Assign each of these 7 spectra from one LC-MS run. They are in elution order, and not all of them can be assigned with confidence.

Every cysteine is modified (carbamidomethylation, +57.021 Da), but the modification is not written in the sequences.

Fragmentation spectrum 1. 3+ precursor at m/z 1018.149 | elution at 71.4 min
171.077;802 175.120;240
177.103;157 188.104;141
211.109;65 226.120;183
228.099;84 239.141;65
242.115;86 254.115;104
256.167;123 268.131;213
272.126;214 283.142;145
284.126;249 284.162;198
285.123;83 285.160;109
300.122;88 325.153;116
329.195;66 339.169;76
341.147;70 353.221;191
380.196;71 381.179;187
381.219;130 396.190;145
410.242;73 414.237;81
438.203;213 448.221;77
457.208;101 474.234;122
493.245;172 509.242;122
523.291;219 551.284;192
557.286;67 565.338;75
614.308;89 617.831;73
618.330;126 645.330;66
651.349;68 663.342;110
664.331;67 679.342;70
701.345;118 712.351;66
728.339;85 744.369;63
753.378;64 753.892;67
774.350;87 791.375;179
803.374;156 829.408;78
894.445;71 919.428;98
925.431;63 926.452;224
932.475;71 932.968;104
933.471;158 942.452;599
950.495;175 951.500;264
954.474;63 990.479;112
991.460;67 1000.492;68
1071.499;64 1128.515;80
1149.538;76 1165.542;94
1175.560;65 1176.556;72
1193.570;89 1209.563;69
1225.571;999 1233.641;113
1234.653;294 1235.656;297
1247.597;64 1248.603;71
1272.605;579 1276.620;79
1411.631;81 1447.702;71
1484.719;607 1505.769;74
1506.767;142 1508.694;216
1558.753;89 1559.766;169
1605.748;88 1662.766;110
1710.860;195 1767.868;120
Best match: GLP[Oxidation]GPPGAP[Oxidation]GPQGFQGPPGEPGEP[Oxidation]GASGPMGPR
How sure: 0.45
Next best: GLP[Oxidation]GPP[Oxidation]GAPGPQGFQGPPGEPGEP[Oxidation]GASGPMGPR (0.25)
Fragment ions (first sequence): 175.120 -> y1, 226.120 -> int. PGA, 242.115 -> int. GAP[Oxidation], 256.167 -> a3, 268.131 -> int. P[Oxidation]GP, 283.142 -> int. GPQ, 284.126 -> int. PGE, 284.162 -> b3, 300.122 -> int. GEP[Oxidation], 329.195 -> y3, 339.169 -> int. PGAP[Oxidation], 341.147 -> int. GEPG, 380.196 -> int. QGPP, 381.179 -> int. PPGE, 396.190 -> int. P[Oxidation]GPQ, 438.203 -> int. PGEPG, 493.245 -> int. P[Oxidation]GPPGA, 557.286 -> y5, 614.308 -> y6, 663.342 -> b8, 701.345 -> y7, 803.374 -> y17++, 829.408 -> y9, 925.431 -> y10-NH3, 942.452 -> y10, 1071.499 -> y11, 1128.515 -> y12, 1225.571 -> y13, 1411.631 -> y15, 1447.702 -> b16, 1508.694 -> y16, 1605.748 -> y17, 1662.766 -> y18

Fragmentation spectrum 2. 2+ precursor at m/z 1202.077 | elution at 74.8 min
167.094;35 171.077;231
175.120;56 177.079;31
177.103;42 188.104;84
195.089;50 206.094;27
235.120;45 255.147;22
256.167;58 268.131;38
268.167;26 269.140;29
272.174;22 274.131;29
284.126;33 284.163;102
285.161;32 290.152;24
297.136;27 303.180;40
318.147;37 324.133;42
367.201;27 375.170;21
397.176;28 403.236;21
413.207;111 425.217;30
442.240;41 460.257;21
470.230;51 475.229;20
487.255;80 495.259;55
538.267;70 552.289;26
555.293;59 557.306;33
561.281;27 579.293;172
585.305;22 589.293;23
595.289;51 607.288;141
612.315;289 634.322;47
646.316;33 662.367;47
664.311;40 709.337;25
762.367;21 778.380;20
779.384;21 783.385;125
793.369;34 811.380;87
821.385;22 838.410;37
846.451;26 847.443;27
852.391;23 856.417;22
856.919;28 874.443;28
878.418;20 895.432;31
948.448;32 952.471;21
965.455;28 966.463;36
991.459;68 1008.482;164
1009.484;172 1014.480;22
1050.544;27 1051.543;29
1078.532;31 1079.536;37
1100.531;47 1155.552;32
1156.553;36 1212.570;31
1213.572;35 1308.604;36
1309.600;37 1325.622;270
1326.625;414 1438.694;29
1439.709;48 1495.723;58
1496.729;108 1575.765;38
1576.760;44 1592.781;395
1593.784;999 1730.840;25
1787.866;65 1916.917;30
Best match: GFP[Oxidation]GLEGHPGLP[Oxidation]GFP[Oxidation]GPEGP[Oxidation]P[Oxidation]GPR
How sure: 0.70
Next best: none found
Fragment ions: 175.120 -> y1, 177.103 -> a2, 255.147 -> y2-NH3, 268.131 -> int. P[Oxidation]GP, 268.167 -> int. PGL, 272.174 -> y2, 284.126 -> int. GPE, 284.163 -> int. P[Oxidation]GL, 290.152 -> a3, 318.147 -> b3, 324.133 -> int. EGH, 375.170 -> b4, 397.176 -> int. P[Oxidation]GPE, 413.207 -> int. P[Oxidation]GLE, 425.217 -> y4-NH3, 442.240 -> y4, 470.230 -> int. P[Oxidation]GLEG, 538.267 -> y5-NH3, 555.293 -> y5, 585.305 -> int. PGLP[Oxidation]GF, 595.289 -> y6-NH3, 607.288 -> int. P[Oxidation]GLEGH, 612.315 -> y6, 783.385 -> b16++, 793.369 -> b8-H2O, 811.380 -> b8, 821.385 -> y8-NH3, 838.410 -> y8, 856.417 -> y17-H2O++, 856.919 -> y17-NH3++, 895.432 -> y9, 965.455 -> b10, 991.459 -> y10-NH3, 1008.482 -> y10, 1009.484 -> y10 isotope, 1050.544 -> a11, 1051.543 -> a11 isotope, 1078.532 -> b11, 1079.536 -> b11 isotope, 1155.552 -> y11, 1156.553 -> y11 isotope, 1212.570 -> y12, 1213.572 -> y12 isotope, 1308.604 -> y13-NH3, 1309.600 -> y13-NH3 isotope, 1325.622 -> y13, 1326.625 -> y13 isotope, 1438.694 -> y14, 1439.709 -> y14 isotope, 1495.723 -> y15, 1575.765 -> y16-NH3, 1576.760 -> y16-NH3 isotope, 1592.781 -> y16

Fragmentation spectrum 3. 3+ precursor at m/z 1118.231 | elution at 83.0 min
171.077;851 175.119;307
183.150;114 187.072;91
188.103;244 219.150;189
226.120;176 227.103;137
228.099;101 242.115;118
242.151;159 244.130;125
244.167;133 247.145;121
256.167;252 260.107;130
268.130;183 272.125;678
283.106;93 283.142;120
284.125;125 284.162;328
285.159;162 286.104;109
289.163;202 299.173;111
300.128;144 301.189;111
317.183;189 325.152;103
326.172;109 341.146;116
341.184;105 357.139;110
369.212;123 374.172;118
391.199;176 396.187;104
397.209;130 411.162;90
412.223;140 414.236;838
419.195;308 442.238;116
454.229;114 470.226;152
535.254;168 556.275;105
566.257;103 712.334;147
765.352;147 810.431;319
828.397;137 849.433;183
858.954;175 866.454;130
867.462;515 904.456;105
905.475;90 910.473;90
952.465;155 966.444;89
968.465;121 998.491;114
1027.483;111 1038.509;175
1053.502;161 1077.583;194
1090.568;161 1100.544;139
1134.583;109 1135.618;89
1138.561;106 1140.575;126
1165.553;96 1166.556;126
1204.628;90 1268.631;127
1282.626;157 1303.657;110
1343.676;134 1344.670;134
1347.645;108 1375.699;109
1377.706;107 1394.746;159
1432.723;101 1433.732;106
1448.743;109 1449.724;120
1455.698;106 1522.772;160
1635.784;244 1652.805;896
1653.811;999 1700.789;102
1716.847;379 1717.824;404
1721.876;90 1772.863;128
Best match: GEPGLPGDLGPVGQTGQRGRQGDSGIPGYGQMGR as its M+1 isotope
How sure: 0.35
Next best: none found
Fragment ions: 175.119 -> y1, 187.072 -> b2, 284.125 -> b3, 341.146 -> b4, 454.229 -> b5, 1375.699 -> b15, 1432.723 -> b16, 1433.732 -> b16 isotope, 1449.724 -> y29++, 1635.784 -> y16, 1716.847 -> b18

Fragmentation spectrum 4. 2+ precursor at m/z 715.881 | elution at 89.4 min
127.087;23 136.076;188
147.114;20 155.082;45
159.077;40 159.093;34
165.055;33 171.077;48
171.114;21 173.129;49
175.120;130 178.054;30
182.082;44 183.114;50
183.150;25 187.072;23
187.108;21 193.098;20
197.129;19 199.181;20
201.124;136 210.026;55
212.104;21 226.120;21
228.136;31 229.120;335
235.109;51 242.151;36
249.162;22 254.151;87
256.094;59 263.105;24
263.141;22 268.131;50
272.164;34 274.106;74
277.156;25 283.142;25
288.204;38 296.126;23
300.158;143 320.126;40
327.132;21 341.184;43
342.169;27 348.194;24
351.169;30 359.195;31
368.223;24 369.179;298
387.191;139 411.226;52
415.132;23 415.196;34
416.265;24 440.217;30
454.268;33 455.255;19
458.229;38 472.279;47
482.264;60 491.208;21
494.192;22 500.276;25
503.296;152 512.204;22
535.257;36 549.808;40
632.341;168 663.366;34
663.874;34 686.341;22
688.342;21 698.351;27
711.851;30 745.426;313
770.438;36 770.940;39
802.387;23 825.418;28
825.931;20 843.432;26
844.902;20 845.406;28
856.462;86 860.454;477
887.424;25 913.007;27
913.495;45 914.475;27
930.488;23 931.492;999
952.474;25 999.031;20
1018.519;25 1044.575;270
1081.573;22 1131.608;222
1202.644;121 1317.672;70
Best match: LN[Deamidated]ASIADLQ[Deamidated]SQLR
How sure: 0.99
Next best: none found
Calculated mass: 1429.7413 Da | Matched intensity: 66% | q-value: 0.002
Fragment ions: 159.077 -> int. AS, 175.120 -> y1, 187.072 -> int. N[Deamidated]A, 201.124 -> a2, 229.120 -> b2, 242.151 -> int. QL, 256.094 -> int. N[Deamidated]AS-H2O, 272.164 -> a3, 274.106 -> int. N[Deamidated]AS, 288.204 -> y2, 300.158 -> b3, 359.195 -> a4, 369.179 -> b4-H2O, 387.191 -> b4, 416.265 -> y3, 458.229 -> int. LQ[Deamidated]SQ, 472.279 -> a5, 482.264 -> b5-H2O, 500.276 -> b5, 503.296 -> y4, 632.341 -> y5, 686.341 -> b7, 745.426 -> y6, 843.432 -> y7-NH3, 860.454 -> y7, 931.492 -> y8, 1044.575 -> y9, 1131.608 -> y10, 1202.644 -> y11, 1317.672 -> y12

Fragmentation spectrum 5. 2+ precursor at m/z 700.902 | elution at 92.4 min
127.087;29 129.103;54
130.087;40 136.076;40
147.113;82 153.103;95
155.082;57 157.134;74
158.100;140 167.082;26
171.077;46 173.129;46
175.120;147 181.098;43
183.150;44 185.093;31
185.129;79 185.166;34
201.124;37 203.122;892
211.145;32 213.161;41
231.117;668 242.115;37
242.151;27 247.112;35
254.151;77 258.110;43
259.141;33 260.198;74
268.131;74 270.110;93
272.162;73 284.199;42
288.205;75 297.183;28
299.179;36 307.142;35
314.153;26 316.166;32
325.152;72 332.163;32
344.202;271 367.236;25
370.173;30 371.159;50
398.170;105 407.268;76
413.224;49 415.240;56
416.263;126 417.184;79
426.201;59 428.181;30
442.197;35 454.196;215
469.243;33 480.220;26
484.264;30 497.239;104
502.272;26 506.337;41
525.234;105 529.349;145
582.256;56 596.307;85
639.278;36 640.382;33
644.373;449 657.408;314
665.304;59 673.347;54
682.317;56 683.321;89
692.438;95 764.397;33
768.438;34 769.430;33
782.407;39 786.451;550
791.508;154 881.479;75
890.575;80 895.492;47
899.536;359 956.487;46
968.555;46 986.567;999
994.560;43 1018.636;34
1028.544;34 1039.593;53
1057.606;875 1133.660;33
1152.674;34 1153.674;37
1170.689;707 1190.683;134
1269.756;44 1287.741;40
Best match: MVLASLEQLQIR
How sure: 0.99
Next best: none found
Calculated mass: 1399.7857 Da | Matched intensity: 63% | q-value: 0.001
Fragment ions: 157.134 -> int. LA-CO, 173.129 -> int. SL-CO, 175.120 -> y1, 185.129 -> int. LA, 185.166 -> int. VL-CO, 201.124 -> int. SL, 203.122 -> a2, 213.161 -> int. VL, 231.117 -> b2, 242.151 -> int. QL, 254.151 -> int. LAS-H2O, 258.110 -> int. EQ, 272.162 -> int. LAS, 284.199 -> int. VLA, 288.205 -> y2, 344.202 -> b3, 415.240 -> b4, 416.263 -> y3, 484.264 -> b5-H2O, 502.272 -> b5, 529.349 -> y4, 640.382 -> y5-NH3, 657.408 -> y5, 768.438 -> y6-H2O, 769.430 -> y6-NH3, 786.451 -> y6, 899.536 -> y7, 968.555 -> y8-H2O, 986.567 -> y8, 1039.593 -> y9-H2O, 1057.606 -> y9, 1152.674 -> y10-H2O, 1153.674 -> y10-NH3, 1170.689 -> y10, 1269.756 -> y11

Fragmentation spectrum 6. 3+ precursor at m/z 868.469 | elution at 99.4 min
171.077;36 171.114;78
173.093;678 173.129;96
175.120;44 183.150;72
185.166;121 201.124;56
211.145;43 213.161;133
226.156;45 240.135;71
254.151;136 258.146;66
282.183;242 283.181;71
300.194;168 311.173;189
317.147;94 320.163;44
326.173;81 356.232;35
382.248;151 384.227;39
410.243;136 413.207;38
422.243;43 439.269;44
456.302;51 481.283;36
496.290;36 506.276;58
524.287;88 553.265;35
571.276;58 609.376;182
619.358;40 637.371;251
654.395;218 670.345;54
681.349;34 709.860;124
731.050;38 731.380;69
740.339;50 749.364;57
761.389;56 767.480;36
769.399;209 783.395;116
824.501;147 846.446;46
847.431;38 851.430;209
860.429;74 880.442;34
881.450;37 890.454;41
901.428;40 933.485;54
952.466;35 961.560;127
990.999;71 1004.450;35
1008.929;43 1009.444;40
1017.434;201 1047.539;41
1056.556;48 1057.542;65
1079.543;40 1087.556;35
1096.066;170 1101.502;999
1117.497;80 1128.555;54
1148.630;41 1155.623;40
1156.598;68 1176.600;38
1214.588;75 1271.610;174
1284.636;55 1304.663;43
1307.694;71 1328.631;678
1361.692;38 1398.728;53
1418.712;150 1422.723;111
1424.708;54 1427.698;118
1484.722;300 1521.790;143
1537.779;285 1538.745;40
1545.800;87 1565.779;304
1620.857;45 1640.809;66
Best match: VLSLPLN[Deamidated]SSAVVN[Deamidated]CSVHGLPTPALR
How sure: 0.98
Next best: none found
Calculated mass: 2602.3789 Da | Matched intensity: 25% | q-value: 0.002
Fragment ions: 175.120 -> y1, 185.166 -> a2, 213.161 -> b2, 240.135 -> int. SAV-H2O, 258.146 -> int. SAV, 282.183 -> b3-H2O, 300.194 -> b3, 326.173 -> int. PLN[Deamidated], 413.207 -> int. PLN[Deamidated]S, 439.269 -> y4-NH3, 481.283 -> y9++, 571.276 -> int. PLN[Deamidated]SSA, 637.371 -> y6-NH3, 654.395 -> y6, 767.480 -> y7, 824.501 -> y8, 846.446 -> y16++, 881.450 -> b17-H2O++, 890.454 -> b17++, 933.485 -> y18++, 961.560 -> y9, 990.999 -> y19++, 1047.539 -> y20++, 1087.556 -> y21-NH3++, 1096.066 -> y21++, 1307.694 -> y12, 1422.723 -> y13, 1521.790 -> y14, 1620.857 -> y15

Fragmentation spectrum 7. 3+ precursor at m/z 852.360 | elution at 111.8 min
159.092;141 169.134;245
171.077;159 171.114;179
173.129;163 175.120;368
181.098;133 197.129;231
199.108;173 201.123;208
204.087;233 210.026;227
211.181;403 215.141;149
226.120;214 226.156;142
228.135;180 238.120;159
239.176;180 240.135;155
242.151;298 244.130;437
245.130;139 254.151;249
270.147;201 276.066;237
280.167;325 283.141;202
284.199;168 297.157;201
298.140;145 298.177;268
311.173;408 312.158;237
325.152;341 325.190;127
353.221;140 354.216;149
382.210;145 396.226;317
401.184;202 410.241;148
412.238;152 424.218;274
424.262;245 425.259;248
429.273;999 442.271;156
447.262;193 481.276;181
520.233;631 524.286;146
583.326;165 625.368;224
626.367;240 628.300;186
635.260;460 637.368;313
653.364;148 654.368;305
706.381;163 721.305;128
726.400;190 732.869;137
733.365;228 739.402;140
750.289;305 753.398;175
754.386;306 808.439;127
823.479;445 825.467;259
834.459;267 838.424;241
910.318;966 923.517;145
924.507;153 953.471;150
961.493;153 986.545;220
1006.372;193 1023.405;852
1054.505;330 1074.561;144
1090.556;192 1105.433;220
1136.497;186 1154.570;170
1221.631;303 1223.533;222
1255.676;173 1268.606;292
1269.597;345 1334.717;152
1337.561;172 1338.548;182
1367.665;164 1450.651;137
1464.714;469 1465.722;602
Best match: N[Deamidated]CVDINECVLNSLLCDN[Deamidated]GQCR
How sure: 0.90
Next best: NCVDIN[Deamidated]ECVLNSLLCDN[Deamidated]GQCR (0.10)
Calculated mass: 2554.0556 Da | Matched intensity: 20% | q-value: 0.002
Fragment ions (first sequence): 175.120 -> y1, 276.066 -> b2, 520.233 -> y4, 635.260 -> y5, 750.289 -> y6, 910.318 -> y7, 1006.372 -> b8, 1023.405 -> y8, 1105.433 -> b9, 1136.497 -> y9, 1223.533 -> y10, 1337.561 -> y11, 1450.651 -> y12

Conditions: Sample origin: Homo sapiens. Recorded for this sample: material: decellularized lung tissue. Digestion was done with trypsin. MS/MS on Orbitrap Fusion Lumos, fragmentation by HCD.